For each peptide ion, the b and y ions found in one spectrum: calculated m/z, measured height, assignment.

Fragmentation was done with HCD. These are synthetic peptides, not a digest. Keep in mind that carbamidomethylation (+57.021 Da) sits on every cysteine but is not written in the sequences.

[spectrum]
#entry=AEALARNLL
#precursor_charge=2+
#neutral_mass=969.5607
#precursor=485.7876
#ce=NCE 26
132.102:17 = y1
201.087:63 = b2
245.186:3 = y2
272.124:35 = b3
350.229:3 = y6++
363.698:6 = b7++
385.208:5 = b4
385.748:4 = y7++
420.240:12 = b8++
515.330:11 = y4
586.367:58 = y5
699.451:39 = y6
726.389:21 = b7
770.488:100 = y7
839.473:19 = b8
899.531:3 = y8

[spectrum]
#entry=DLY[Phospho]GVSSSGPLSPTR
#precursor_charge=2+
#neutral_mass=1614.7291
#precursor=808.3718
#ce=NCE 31
175.119:11 = y1
229.118:18 = b2
373.219:34 = y3
460.251:21 = y4
472.148:22 = b3
529.169:40 = b4
628.238:12 = b5
670.388:15 = y6
715.270:2 = b6
727.410:26 = y7
814.442:23 = y8
901.474:36 = y9
988.506:100 = y10
1087.574:10 = y11
1144.596:42 = y12
1387.625:10 = y13

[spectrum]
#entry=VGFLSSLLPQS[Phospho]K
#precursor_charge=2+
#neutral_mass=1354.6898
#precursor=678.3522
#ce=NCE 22
147.113:3 = y1
304.166:23 = b3
314.111:4 = y2
417.250:14 = b4
504.282:8 = b5
526.773:3 = y9++
539.223:100 = y4
591.314:4 = b6
600.307:9 = y10++
628.818:22 = y11++
652.307:38 = y5
704.398:17 = b7
765.391:10 = y6
817.482:39 = b8
852.423:24 = y7
939.455:46 = y8
1052.539:16 = y9
1256.629:4 = y11

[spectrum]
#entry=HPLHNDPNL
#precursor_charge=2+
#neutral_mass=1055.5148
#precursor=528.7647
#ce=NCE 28
132.102:5 = y1
235.119:19 = b2
246.145:10 = y2
300.156:3 = b5++
343.198:78 = y3
348.203:9 = b3
357.670:71 = b6++
406.196:22 = b7++
458.225:6 = y4
460.235:8 = y8++
463.217:100 = b8++
485.262:15 = b4
599.305:13 = b5
709.326:7 = y6
714.332:82 = b6
811.385:6 = b7
822.410:5 = y7
919.463:40 = y8
925.427:10 = b8

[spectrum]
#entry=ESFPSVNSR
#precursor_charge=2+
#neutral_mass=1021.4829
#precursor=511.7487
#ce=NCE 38
175.119:6 = y1
217.082:8 = b2
262.151:3 = y2
330.177:28 = y6++
376.194:10 = y3
475.262:15 = y4
562.294:52 = y5
659.347:100 = y6
806.416:6 = y7
893.448:2 = y8

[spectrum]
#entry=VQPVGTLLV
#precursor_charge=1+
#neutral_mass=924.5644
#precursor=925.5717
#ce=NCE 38
228.134:100 = b2
231.170:12 = y2
325.187:22 = b3
424.255:12 = b4
481.277:3 = b5
582.325:3 = b6
695.409:2 = b7
698.445:9 = y7
808.493:5 = b8

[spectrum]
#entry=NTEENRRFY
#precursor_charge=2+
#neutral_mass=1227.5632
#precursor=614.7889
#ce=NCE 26
182.081:20 = y1
216.098:34 = b2
329.150:12 = y2
378.201:100 = y5++
442.722:62 = y6++
450.718:60 = b7++
474.183:9 = b4
485.251:22 = y3
507.244:15 = y7++
524.252:46 = b8++
557.767:13 = y8++
744.327:12 = b6

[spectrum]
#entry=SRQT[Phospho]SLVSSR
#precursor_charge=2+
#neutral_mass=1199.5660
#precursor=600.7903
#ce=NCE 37
175.119:44 = y1
244.140:29 = b2
262.151:11 = y2
349.183:35 = y3
372.199:11 = b3
448.251:28 = y4
553.213:5 = b4
648.367:100 = y6
753.329:6 = b6
852.398:7 = b7

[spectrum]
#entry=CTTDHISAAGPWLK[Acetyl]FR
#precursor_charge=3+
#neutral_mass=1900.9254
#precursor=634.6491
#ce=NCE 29
175.119:9 = y1
262.086:6 = b2
303.192:5 = y4++
308.113:5 = b5++
322.187:20 = y2
364.655:4 = b6++
396.232:3 = y5++
408.171:14 = b7++
443.690:13 = b8++
444.758:100 = y6++
473.269:15 = y7++
479.208:5 = b9++
492.293:68 = y3
507.719:10 = b10++
556.245:9 = b11++
605.377:90 = y4
615.219:22 = b5
649.285:6 = b12++
728.303:17 = b6
791.456:70 = y5
815.335:11 = b7
820.931:4 = y14++
886.372:20 = b8
888.509:40 = y6
945.531:39 = y7
957.409:29 = b9
1014.431:63 = b10
1016.568:13 = y8
1087.605:6 = y9
1174.637:14 = y10
1297.563:5 = b12

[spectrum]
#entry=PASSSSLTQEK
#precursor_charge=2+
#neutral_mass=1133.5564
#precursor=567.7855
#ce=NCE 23
147.113:3 = y1
169.097:54 = b2
256.129:17 = b3
276.155:3 = y2
343.161:18 = b4
404.214:3 = y3
430.193:6 = b5
505.262:9 = y4
517.225:9 = b6
519.259:2 = y10++
618.346:8 = y5
630.309:3 = b7
705.378:15 = y6
731.357:3 = b8
792.410:32 = y7
859.416:2 = b9
879.442:24 = y8
966.474:100 = y9
988.458:7 = b10
1037.511:38 = y10

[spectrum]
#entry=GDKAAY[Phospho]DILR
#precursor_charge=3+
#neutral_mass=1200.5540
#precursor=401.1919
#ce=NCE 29
173.056:3 = b2
175.119:46 = y1
288.203:71 = y2
301.151:2 = b3
372.188:12 = b4
401.287:100 = y3
415.694:2 = y6++
443.225:25 = b5
515.260:6 = y8++
516.314:32 = y4
572.774:2 = y9++
686.255:9 = b6
759.344:10 = y5
801.281:18 = b7
830.381:7 = y6
901.418:11 = y7